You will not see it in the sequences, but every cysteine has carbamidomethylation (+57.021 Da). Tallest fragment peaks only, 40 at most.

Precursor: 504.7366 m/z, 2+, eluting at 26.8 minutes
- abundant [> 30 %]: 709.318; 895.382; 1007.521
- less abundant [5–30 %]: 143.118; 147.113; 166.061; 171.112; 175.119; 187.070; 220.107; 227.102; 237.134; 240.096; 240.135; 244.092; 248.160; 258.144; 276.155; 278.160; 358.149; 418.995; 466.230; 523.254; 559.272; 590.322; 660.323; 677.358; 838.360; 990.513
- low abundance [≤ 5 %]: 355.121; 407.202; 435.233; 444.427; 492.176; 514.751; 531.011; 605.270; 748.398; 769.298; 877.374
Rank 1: LGEGEGSMTK
Match confidence: near certain, 99%
PTMs: none; Chemical formula: C40H69N11O17S; Theoretical neutral mass: 1007.4594 Da; Intensity explained: 40%; Bonds covered: 7 of 9
Ions assigned: 143.118 a2, 147.113 y1, 171.112 b2, 244.092 int GEG, 248.160 y2, 466.230 y4, 523.254 y5, 709.318 y7, 838.360 y8, 877.374 y9-H2O, 895.382 y9

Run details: organism=Homo sapiens. The digestion used trypsin. Mass spectrometer: Q Exactive.